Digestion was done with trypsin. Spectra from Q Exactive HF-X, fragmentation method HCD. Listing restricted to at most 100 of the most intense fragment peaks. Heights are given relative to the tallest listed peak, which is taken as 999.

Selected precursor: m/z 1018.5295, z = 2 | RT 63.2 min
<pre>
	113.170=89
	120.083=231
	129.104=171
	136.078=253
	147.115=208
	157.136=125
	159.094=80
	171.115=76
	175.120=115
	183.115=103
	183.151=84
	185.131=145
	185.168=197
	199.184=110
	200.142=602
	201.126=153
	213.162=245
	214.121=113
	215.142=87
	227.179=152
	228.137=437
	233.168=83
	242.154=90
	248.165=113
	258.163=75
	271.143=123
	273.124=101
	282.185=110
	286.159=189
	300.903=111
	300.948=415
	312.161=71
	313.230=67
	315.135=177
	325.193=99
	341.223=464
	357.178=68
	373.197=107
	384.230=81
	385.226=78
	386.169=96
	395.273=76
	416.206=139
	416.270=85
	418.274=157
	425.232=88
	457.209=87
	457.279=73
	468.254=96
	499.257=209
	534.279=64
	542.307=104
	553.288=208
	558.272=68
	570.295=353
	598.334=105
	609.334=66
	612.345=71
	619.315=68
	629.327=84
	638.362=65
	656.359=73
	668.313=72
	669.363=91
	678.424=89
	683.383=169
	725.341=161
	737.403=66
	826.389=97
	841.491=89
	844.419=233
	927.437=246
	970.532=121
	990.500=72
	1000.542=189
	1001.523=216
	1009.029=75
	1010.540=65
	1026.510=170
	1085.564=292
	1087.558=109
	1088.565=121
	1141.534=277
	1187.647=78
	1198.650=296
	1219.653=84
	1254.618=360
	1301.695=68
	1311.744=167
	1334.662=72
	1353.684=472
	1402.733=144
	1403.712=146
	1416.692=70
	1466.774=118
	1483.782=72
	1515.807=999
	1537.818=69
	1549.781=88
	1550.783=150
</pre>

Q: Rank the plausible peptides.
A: IAAGADAIVLDVTTGDGAFMK, 90%

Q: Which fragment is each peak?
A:
m/z 1353.684: y(13)
m/z 1254.618: y(12)
m/z 570.295: b(7)
m/z 1141.534: y(11)
m/z 927.437: y(9)
m/z 120.083: imm. F
m/z 499.257: b(6)
m/z 553.288: y(5)
m/z 147.115: y(1)
m/z 315.135: internal AGAD
m/z 129.104: y(1)-H2O
m/z 1026.510: y(10)
m/z 683.383: b(8)
m/z 1311.744: b(14)
m/z 725.341: y(7)
m/z 185.131: b(2)
m/z 157.136: a(2)
m/z 271.143: internal AAGA
m/z 1466.774: y(14)
m/z 826.389: y(8)
m/z 425.232: y(3)
m/z 384.230: b(5)
m/z 1483.782: b(16)
m/z 668.313: y(6)
m/z 1537.818: y(15)

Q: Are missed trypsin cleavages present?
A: No, none.

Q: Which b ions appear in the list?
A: b2, b5, b6, b7, b8, b14 and b16.

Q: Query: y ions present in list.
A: y1, y3, y5, y6, y7, y8, y9, y10, y11, y12, y13, y14 and y15.

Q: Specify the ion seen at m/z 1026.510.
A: That's y(10) at m/z 1026.510, in other words the last 10 residues (VTTGDGAFMK), charge 1+.